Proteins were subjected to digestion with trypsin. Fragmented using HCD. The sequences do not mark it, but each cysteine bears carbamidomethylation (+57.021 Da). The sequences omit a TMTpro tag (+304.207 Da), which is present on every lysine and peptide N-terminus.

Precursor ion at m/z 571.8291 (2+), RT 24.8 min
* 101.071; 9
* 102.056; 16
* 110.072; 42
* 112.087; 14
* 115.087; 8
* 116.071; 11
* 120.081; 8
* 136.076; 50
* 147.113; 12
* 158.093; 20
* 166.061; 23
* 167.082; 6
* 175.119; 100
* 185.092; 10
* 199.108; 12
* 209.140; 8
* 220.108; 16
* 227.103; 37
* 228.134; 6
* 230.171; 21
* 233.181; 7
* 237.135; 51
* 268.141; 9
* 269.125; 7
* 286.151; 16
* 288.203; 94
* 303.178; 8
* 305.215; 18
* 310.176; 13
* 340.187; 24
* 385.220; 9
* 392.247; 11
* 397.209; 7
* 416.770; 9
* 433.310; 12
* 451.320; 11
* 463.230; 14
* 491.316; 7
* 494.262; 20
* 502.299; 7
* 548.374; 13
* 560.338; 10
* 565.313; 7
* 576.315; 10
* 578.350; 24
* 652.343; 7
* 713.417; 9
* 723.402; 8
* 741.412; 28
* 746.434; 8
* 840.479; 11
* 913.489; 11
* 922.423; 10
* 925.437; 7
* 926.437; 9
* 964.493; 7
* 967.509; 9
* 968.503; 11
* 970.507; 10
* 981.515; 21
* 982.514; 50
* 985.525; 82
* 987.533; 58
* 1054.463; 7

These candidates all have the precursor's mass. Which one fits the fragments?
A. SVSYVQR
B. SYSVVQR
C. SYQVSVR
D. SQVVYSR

A, sequence SVSYVQR. The matched b and y ions number 9 for A, 5 for B, 2 for C and 2 for D.

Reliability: confident, 99%
What each peak is: 101.071 imm(Q), 112.087 imm(R-NH3), 136.076 imm(Y), 158.093 y1-NH3, 175.119 y1, 286.151 y2-NH3, 303.178 y2, 305.215 tag ion, 385.220 y3-NH3, 392.247 b1, 491.316 b2, 560.338 b3-H2O, 565.313 y4, 578.350 b3, 652.343 y5, 713.417 a4, 723.402 b4-H2O, 741.412 b4, 840.479 b5